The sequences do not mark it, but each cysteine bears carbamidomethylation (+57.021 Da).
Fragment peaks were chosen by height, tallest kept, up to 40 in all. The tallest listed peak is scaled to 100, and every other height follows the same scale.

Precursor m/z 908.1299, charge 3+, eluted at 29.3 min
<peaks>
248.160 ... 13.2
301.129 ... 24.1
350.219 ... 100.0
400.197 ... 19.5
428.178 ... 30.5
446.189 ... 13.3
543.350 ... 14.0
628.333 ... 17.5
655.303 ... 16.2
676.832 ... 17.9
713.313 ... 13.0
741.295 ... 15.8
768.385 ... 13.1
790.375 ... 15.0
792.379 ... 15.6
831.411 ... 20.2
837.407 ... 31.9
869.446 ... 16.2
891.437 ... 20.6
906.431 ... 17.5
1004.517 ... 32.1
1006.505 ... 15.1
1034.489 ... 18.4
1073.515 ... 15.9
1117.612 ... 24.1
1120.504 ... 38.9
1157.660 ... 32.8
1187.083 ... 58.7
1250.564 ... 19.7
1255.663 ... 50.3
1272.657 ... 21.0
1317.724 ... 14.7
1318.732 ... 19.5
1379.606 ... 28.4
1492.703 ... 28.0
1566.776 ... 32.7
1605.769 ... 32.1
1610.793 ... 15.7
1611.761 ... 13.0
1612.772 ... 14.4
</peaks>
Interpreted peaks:
248.160: y2
350.219: b3
428.178: int PESN
655.303: int PESNNL
837.407: y22 3+
891.437: b8
1004.517: b9
1034.489: y9
1187.083: y21 2+
1250.564: y11
1379.606: y12
1492.703: y13
1605.769: y14
Ranked matches:
1. VIHPESNNLIIIETDHNAYTEATK | 0.90
Mods: none; Formula: C119H188N32O41; Theoretical neutral mass: 2721.3610 Da; Matched intensity: 44%

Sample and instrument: Origin (species): Homo sapiens. Experimental condition: run type: fraction series; strain: Hep3B; material: cells; health: hepatocellular carcinoma; method: Q Exactive, data-dependent LC-MS/MS; fraction: fraction 5. Fragmentation: HCD.